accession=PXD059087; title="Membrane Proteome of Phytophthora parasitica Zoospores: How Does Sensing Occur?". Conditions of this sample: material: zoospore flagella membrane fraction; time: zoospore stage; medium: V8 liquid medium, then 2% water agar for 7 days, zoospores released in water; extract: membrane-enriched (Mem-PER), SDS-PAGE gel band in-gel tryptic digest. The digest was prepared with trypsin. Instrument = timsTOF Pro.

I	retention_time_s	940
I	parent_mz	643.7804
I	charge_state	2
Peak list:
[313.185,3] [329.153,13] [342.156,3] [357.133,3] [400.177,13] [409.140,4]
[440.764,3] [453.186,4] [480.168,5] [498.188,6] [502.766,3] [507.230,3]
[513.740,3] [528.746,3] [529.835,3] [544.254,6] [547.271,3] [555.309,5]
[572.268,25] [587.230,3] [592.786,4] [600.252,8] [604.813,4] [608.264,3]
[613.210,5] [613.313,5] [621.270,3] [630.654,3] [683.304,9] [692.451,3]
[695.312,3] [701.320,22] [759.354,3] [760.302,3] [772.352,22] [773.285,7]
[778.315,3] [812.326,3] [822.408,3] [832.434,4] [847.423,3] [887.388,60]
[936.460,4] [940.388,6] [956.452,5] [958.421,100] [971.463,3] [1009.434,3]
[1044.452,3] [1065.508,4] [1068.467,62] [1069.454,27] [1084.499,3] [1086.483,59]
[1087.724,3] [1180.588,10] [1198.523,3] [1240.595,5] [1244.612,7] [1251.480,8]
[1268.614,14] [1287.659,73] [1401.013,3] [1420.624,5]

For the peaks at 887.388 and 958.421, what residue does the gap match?
Gap of 71.033 observed, consistent with residue mass 71.037 for alanine (A).

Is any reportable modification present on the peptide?
Yes. To be listed: deamidation on Q7.

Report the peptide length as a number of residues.
11 residues.

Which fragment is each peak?
y4 572.268, y5 +Q[Deamidated] 701.320, y6 +A 772.352, y7 +D 887.388, y8 +A 958.421, y9 +Q 1086.483, y10²⁺ +E 608.264, b4 400.177, y5-H2O 683.304, y5-H2O²⁺ 342.156, y8-H2O 940.388, y9-H2O 1068.467, y9-NH3 1069.454, b5-NH3 498.188

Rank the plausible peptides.
AEQADAQ[Deamidated]DFYK
Assignment confidence: 0.99

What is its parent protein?
Uridine kinase (AM587_10009335, W2JTM8), residues 113 to 123.

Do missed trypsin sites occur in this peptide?
No missed cleavages.